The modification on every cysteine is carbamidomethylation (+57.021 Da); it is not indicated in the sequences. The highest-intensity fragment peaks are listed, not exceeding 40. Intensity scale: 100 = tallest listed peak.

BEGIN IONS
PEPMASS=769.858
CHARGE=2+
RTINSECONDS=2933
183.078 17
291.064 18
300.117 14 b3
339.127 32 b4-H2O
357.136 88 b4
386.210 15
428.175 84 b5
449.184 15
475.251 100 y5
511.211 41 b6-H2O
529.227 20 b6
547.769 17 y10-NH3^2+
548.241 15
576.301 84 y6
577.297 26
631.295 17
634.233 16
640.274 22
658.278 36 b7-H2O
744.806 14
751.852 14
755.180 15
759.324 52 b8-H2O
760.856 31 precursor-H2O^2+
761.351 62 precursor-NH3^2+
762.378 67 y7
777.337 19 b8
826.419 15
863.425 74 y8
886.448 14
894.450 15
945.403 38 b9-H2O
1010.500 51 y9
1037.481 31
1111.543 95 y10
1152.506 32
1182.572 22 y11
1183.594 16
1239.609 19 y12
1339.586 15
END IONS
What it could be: {"[Delta:H(2)C(2)]-DASGATFTWTPSSGK": "90%"}
Bond coverage: 8 of 14; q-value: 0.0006; Measured neutral mass: 1537.701 Da

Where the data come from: The sample comes from Homo sapiens. The sample: material: esophagogastric junction tissue. Digestion enzyme: trypsin. Instrument | autoflex.